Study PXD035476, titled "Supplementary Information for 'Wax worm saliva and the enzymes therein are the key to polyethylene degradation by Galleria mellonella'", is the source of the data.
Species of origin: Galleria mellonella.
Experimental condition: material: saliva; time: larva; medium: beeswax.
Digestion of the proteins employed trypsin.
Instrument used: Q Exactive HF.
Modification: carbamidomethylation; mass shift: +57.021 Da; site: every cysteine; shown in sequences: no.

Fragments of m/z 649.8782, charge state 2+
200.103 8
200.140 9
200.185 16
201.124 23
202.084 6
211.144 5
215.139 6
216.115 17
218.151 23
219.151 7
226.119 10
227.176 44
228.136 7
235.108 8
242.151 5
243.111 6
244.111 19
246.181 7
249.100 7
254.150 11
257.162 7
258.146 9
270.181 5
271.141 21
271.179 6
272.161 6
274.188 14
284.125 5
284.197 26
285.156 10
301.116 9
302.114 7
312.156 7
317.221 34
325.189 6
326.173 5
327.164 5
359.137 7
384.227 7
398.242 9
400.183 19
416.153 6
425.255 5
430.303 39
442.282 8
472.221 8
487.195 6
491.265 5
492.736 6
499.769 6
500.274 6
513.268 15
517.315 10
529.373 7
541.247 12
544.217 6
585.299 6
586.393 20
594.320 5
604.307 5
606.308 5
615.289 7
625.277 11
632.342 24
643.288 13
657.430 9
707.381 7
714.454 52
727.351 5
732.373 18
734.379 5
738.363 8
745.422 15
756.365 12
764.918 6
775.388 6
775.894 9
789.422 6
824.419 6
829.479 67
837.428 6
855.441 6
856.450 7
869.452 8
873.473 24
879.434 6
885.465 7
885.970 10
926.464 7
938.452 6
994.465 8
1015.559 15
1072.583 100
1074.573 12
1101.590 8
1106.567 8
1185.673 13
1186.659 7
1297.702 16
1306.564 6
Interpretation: ILGWDGAGVIVAK - 99%
Mods: none; Formula: C61H99N15O16; Theoretical neutral mass: 1297.7394 Da; Explained intensity: 46%; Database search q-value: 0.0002; Neutral mass: 1297.742 Da
Interpreted peaks: 218.151 y2; 317.221 y3; 430.303 y4; 529.373 y5; 586.393 y6; 657.430 y7; 714.454 y8; 829.479 y9; 1015.559 y10; 1072.583 y11; 1185.673 y12; 227.176 b2; 284.197 b3; 585.299 b5; 869.452 b9; 200.140 y2-H2O; 201.124 y2-NH3; 499.769 y10-NH3++; 228.136 AGV internal; 270.181 GVI internal; 285.156 GAGV internal; 301.116 DGAG internal; 302.114 WD internal; 359.137 GWD internal; 472.221 LGWD internal; 500.274 y10-NH3++ isotope